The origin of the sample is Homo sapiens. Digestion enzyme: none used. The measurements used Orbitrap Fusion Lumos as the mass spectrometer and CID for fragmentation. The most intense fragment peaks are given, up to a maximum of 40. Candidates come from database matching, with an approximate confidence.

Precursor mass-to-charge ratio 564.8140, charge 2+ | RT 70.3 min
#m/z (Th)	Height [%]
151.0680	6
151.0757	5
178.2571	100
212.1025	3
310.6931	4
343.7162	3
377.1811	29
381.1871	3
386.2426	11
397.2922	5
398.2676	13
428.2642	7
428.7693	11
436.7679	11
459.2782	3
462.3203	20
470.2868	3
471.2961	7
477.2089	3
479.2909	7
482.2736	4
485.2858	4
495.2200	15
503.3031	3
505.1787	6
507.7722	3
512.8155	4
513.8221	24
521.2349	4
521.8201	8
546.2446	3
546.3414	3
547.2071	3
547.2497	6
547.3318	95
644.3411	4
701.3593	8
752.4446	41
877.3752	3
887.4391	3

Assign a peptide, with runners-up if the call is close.
KLWGPGLPNF [confident]

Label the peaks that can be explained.
int(GPG) 212.1025; y3 377.1811; b3 428.2642; b9(2+) 482.2736; b4 485.2858; y6 644.3411; y7 701.3593; b7 752.4446; y8 887.4391

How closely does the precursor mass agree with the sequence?
The m/z should be 564.8137 in theory, so the error is +0.6 ppm.

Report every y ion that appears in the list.
y3, y6, y7 and y8.

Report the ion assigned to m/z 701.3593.
m/z 701.3593 is labelled y7, which refers to the last 7 residues (GPGLPNF), charge 1+.

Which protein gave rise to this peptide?
Protein PML (PML, P29590), residues 678 to 687.